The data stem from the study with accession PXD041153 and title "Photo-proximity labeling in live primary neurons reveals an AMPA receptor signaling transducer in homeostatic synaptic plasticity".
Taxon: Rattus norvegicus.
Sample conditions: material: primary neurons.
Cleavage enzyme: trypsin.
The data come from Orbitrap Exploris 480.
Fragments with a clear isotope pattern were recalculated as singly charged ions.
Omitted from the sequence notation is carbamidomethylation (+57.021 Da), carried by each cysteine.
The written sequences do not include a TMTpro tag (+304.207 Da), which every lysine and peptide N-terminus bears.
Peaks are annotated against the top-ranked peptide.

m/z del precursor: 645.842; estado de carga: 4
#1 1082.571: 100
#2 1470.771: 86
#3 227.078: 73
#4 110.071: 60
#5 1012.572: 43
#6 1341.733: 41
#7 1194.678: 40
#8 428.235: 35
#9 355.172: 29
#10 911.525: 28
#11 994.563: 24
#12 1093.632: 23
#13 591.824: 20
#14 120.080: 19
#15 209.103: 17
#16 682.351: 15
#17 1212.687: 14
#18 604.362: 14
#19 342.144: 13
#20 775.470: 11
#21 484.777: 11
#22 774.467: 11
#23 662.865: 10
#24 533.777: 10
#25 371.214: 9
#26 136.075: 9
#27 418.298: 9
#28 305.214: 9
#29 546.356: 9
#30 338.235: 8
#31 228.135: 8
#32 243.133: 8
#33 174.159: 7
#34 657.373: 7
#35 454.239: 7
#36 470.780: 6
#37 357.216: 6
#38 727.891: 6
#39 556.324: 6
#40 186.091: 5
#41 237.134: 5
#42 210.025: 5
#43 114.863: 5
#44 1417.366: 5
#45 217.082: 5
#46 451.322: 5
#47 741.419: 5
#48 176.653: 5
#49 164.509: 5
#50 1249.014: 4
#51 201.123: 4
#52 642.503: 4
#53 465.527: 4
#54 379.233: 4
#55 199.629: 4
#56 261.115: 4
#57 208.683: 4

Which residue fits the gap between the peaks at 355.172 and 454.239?
Difference 99.067, in line with valine (V) (residue mass 99.068).

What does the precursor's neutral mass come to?
2579.339 Da, obtained as 4 × (m/z − 1.00728).

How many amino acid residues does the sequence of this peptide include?
20 residues.

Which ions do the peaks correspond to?
1470.771 b10
110.071 immonium H
1012.572 b6
1341.733 b9
1194.678 b8-H2O
355.172 y3
911.525 b5
994.563 b6-H2O
1093.632 b7-H2O
209.103 HA internal
682.351 y6
1212.687 b8
774.467 b4
418.298 b1
305.214 tag ion
546.356 b2
228.135 QV internal
243.133 EI internal
454.239 y4
556.324 b7++
237.134 VH internal
217.082 TD internal
201.123 TV internal

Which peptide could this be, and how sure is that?
1) LQVEHTVTEEITDVDLVHAQ: very high, 99%

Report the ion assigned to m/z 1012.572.
The signal at m/z 1012.572 is annotated b6: the first 6 residues (LQVEHT), charge 1+.